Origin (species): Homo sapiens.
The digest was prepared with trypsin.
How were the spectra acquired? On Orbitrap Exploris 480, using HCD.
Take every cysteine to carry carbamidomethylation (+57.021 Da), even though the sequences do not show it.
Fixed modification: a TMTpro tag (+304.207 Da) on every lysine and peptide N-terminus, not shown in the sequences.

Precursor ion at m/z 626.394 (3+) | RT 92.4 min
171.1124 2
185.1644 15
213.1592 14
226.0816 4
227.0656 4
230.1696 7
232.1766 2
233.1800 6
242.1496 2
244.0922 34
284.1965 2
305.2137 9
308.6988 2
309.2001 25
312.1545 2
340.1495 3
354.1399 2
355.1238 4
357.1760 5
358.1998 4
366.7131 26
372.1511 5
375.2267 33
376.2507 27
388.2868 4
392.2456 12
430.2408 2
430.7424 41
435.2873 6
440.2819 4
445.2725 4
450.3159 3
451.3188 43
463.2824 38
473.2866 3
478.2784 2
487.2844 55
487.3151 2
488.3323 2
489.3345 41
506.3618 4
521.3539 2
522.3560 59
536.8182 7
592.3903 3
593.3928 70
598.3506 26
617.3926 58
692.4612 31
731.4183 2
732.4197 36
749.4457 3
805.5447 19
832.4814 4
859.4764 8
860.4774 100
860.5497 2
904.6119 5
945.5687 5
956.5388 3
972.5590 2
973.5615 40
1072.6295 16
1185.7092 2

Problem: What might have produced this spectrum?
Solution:
#1 ALQDQLVLVAAK (prob. 99%)

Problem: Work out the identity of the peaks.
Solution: 171.1124: internal VA, 185.1644: internal LV-28, 213.1592: internal LV, 242.1496: internal LQ, 244.0922: internal QD, 284.1965: internal LVA, 305.2137: tag ion, 357.1760: internal LQD, 372.1511: internal QDQ, 376.2507: b1, 451.3188: y1, 489.3345: b2, 522.3560: y2, 593.3928: y3, 617.3926: b3, 692.4612: y4, 732.4197: b4, 805.5447: y5, 832.4814: a5, 860.4774: b5, 904.6119: y6, 945.5687: a6, 956.5388: b6-17, 973.5615: b6, 1072.6295: b7, 1185.7092: b8

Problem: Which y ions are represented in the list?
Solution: y1, y2, y3, y4, y5 and y6.

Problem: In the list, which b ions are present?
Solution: b1, b2, b3, b4, b5, b6, b7 and b8.